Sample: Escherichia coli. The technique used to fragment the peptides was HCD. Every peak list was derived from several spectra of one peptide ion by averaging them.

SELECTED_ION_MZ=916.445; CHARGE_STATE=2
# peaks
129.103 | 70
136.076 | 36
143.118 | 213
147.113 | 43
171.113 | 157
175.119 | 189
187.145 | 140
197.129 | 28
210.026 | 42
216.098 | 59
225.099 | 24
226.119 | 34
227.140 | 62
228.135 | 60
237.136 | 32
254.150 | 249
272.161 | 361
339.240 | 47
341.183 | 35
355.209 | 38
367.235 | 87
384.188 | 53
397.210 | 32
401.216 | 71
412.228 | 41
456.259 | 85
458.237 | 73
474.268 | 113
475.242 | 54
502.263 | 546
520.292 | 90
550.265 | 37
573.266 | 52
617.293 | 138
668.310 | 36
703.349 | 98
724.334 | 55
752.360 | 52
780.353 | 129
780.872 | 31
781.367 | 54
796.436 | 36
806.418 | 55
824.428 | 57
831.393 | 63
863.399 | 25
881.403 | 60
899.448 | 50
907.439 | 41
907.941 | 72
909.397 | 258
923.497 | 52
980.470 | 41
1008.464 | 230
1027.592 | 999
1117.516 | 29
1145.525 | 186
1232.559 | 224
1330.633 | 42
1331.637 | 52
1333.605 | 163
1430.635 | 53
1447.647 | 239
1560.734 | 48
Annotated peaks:
- y4, 502.263
- b3, 272.161
- y7, 909.397
- b3-H2O, 254.150
- y12, 1447.647
- y8, 1008.464
- y10, 1232.559
- a2, 143.118
- y1, 175.119
- y9, 1145.525
- y11, 1333.605
- b2, 171.113
- y5, 617.293
- y6, 780.353
- b4-H2O, 367.235
- precursor-NH3^2, 907.941
- y3, 401.216
- y14^2, 831.393
- internal-IN, 228.135
- internal-NT, 216.098
- b8, 824.428
- b8-H2O, 806.418
- y12^2, 724.334
- y13^2 iso1, 781.367
- y3-NH3, 384.188
- b9, 923.497
- y9^2, 573.266
- b12 iso1, 1331.637
- y13, 1560.734
- b12, 1330.633
- precursor-H2O^2, 907.439
- imm Y, 136.076
- a8, 796.436
- internal-HV, 237.136
- y13^2, 780.872
- internal-SH, 225.099
Possible peptides:
1. GITINTSHVEYDTPT(fo)R (fairly high, 95%)
Chemical formula: C78H122N22O29 | Monoisotopic mass: 1830.8748 Da | Backbone bonds with an ion: 13 of 15 | Order not shown by the fragments: G1-I2, P14-T15